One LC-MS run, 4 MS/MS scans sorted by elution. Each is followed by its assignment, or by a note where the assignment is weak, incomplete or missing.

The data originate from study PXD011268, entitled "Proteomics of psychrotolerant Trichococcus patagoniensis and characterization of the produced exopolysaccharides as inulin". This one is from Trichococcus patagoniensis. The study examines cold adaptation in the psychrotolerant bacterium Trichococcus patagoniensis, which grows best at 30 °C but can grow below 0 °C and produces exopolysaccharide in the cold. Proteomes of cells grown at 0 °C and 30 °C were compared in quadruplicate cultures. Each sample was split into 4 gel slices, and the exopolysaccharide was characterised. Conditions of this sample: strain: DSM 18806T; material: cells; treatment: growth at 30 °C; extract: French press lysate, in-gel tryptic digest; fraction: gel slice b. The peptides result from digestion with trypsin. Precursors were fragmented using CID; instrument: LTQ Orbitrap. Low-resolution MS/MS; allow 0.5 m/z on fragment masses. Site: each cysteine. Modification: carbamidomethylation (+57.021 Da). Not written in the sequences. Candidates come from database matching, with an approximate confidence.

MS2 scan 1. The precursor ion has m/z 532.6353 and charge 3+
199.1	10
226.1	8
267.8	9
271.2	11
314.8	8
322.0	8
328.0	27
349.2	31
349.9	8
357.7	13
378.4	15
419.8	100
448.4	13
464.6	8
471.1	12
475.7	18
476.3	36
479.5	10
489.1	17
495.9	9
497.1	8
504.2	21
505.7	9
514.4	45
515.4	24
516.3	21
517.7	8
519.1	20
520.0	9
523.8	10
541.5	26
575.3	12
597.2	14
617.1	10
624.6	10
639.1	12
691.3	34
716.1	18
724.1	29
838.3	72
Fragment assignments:
541.5: y5
464.6: y14-H2O+++
271.2: y2-NH3 or y5++
Possible sequences:
1. EGLKNVTAGANPVGIR: 60%
2. something unlisted: 40%

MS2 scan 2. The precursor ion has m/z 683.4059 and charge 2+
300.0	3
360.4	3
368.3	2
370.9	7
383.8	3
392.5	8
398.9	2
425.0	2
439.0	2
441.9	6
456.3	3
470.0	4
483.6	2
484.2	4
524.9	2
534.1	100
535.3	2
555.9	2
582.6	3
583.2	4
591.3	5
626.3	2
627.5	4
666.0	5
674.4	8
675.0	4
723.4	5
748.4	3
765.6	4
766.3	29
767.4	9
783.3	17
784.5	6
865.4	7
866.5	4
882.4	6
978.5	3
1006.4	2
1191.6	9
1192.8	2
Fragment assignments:
783.3: y7
882.4: y8
441.9: y8++
534.1: y10++
591.3: y11++
300.0: b3
484.2: b5
583.2: b6
1006.4: b10
1191.6: b12
766.3: y7-NH3
865.4: y8-NH3
456.3: a5
674.4: precursor-H2O++
767.4: y7-NH3 isotope
784.5: y7 isotope
866.5: y8-NH3 isotope
1192.8: b12 isotope
Possible sequences:
1. ALDALVPIGRGQR: 99%
Calculated monoisotopic mass: 1364.7888 Da
Bonds covered: 6 of 12
Order taken from the database: A1-L2, A4-L5, P7-R10, G11-Q12

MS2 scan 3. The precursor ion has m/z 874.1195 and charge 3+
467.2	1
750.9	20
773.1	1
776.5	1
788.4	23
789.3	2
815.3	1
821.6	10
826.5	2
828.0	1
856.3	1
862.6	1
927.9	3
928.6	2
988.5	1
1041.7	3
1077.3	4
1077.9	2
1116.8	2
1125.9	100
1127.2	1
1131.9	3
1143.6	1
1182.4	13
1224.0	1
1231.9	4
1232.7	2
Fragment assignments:
927.9: y15++
1041.7: y17++
1077.3: y18++
1125.9: y19++
750.9: y19+++
1182.4: y20++
788.4: y20+++
1231.9: y21++
Possible sequences:
1. SAVLPANIIQAQRDYFGAHTYER: 90%
Calculated monoisotopic mass: 2619.3194 Da
Bonds covered: 6 of 22
Order taken from the database: S1-A2, N7-I8, I9-R23

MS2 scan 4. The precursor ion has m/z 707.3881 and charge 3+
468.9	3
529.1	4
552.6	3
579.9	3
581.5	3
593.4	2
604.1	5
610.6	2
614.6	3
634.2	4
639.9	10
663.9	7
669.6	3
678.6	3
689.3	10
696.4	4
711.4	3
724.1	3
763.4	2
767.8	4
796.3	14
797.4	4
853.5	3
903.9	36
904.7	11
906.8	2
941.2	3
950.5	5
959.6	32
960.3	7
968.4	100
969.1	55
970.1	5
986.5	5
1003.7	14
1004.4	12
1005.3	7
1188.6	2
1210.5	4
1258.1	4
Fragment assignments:
581.5: y10++
711.4: y12++
796.3: y14++
853.5: y15++
903.9: y16++
968.4: y17++
529.1: b5
959.6: b9
Possible sequences:
1. LAETNGIIFIDEIDKITSK: 90%
Calculated monoisotopic mass: 2119.1413 Da
Bonds covered: 6 of 18
Order taken from the database: L1-A2, G6-I7, I8-F9, I10-K19